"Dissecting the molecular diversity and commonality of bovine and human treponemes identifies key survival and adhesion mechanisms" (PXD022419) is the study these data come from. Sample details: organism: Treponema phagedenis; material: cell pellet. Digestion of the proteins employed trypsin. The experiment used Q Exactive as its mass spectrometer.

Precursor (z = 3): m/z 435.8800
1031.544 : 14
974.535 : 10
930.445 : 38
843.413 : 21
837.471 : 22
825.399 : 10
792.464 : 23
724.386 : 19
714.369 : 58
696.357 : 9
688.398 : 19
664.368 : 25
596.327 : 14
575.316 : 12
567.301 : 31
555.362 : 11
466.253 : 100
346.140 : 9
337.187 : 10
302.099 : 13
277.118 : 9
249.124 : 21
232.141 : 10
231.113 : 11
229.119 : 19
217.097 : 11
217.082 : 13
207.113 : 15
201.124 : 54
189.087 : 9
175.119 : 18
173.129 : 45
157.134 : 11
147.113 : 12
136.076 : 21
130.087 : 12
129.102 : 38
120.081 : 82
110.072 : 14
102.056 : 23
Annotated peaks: 102.06 (E immonium) | 110.07 (H immonium) | 120.08 (F immonium) | 175.12 (y1) | 189.09 (int. SE-CO) | 201.12 (a2) | 217.08 (int. SE) | 229.12 (b2) | 231.11 (int. FT-H2O) | 232.14 (y2) | 249.12 (int. FT) | 277.12 (int. EF) | 466.25 (y4) | 567.30 (y5) | 696.36 (y6-H2O) | 714.37 (y6) | 825.40 (y7-H2O) | 843.41 (y7) | 930.45 (y8)
Ranked matches:
* VEFSEFTPHGR | near certain
Modified residues: none | Elemental formula: C59H84N16O18 | Matched intensity: 60%